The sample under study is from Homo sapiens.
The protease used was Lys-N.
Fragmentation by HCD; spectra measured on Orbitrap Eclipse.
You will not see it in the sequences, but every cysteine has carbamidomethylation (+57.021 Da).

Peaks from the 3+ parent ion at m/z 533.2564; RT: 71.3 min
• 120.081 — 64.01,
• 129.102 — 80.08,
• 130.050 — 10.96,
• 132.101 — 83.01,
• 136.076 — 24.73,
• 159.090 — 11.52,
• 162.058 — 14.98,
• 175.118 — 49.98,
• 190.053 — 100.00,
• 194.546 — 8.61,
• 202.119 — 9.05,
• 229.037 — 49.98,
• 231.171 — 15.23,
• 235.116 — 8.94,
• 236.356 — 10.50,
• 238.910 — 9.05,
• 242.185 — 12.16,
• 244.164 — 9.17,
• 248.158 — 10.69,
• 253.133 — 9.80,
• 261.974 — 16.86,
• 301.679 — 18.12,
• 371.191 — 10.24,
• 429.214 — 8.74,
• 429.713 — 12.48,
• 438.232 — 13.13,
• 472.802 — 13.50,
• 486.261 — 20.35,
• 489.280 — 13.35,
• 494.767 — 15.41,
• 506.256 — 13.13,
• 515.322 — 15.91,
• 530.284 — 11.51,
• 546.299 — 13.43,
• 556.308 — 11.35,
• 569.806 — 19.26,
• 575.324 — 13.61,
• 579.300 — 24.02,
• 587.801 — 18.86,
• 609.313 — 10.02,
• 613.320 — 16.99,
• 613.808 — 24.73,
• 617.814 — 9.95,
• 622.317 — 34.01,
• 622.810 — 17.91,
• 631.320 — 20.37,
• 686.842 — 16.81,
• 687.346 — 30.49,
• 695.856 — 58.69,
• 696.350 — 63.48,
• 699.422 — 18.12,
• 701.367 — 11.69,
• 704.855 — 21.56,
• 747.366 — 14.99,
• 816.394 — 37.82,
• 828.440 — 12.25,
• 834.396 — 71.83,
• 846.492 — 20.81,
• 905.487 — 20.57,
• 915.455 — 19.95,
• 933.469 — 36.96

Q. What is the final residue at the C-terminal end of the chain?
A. R (arginine).

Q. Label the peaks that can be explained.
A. 190.053: b_1, 120.081: imm(F), 696.350: y_11-NH3++, 695.856: y_11-H2O++, 175.118: y_1, 622.317: y_10-H2O++, 579.300: y_9-NH3++, 704.855: y_11++, 631.320: y_10++, 486.261: y_8-NH3++, 587.801: y_9++, 301.679: y_4++, 622.810: y_10-NH3++, 494.767: y_8++, 162.058: a_1, 438.232: y_7++, 429.713: y_7-NH3++, 159.090: imm(W), 244.164: y_3++, 429.214: y_7-H2O++

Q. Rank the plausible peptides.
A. [+42.0106]-M[+15.9949]FSWLGTDDRRR (prob. 99%)